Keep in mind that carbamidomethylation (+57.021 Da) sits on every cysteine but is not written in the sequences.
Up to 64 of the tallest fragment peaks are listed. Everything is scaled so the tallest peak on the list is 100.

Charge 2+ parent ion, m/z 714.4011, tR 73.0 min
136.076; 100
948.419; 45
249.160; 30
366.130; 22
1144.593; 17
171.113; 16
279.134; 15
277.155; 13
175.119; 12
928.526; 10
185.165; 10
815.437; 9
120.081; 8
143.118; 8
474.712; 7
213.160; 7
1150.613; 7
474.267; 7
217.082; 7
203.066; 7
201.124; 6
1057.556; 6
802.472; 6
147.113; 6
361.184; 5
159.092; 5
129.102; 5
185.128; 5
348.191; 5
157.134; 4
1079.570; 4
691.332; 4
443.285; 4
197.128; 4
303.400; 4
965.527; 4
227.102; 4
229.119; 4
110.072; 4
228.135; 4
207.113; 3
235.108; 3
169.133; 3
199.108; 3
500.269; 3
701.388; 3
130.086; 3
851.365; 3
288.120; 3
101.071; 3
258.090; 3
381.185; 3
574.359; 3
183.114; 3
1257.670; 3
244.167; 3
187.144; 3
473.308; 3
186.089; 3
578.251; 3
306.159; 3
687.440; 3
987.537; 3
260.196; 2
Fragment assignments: 175.119: y1+, 361.184: y3+, 474.267: y4+, 701.388: y6+, 815.437: y7+, 928.526: y8+, 1057.556: y9+, 1144.593: y10+, 1257.670: y11+, 171.113: b2+, 500.269: b5+, 143.118: a2+
Candidate: VAISELNNIIADR - almost certain, 99%
Mods: none
Chemical formula: C61H106N18O21
Monoisotopic mass: 1426.7780 Da
Intensity explained: 19%
Bond coverage: 9 of 12
Observed mass: 1426.788 Da

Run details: Proteins were digested with trypsin. Fragmentation method: HCD.